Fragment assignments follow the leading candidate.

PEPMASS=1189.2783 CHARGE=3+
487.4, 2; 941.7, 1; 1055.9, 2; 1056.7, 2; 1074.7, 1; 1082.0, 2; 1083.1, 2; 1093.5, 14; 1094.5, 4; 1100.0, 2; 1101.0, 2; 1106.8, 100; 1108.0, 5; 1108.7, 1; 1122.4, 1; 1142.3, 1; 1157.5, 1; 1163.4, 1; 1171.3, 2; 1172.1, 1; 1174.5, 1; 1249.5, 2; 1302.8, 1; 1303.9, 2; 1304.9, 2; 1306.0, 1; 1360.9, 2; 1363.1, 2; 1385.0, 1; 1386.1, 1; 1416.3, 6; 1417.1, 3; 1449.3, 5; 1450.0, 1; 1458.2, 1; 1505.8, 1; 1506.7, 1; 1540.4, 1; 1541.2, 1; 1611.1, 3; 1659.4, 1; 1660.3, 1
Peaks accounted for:
  1106.8 y31+++
  1449.3 y27++
  1611.1 y30++
  487.4 y4+
  1360.9 b26++
Best match: TFPPLIGDNLALVPLADFVNHGFGLTN[+0.9840]EDPGWK (prob. 45%) / TFPPLIGDNLALVPLADFVN[+0.9840]HGFGLTNEDPGWK (prob. 20%) / TFPPLIGDN[+0.9840]LALVPLADFVNHGFGLTNEDPGWK (prob. 5%)
Measured neutral mass: 3564.813 Da

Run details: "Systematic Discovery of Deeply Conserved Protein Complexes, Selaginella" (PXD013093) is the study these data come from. The sample under study is from Selaginella moellendorffii. Conditions of this sample: run type: fraction series; material: green tissue; extract: native protein extract, size exclusion chromatography; fraction: SEC fraction 26. Digestion protease: trypsin. Instrument of acquisition: Orbitrap Fusion Lumos. Fragment tolerance: 0.5 m/z.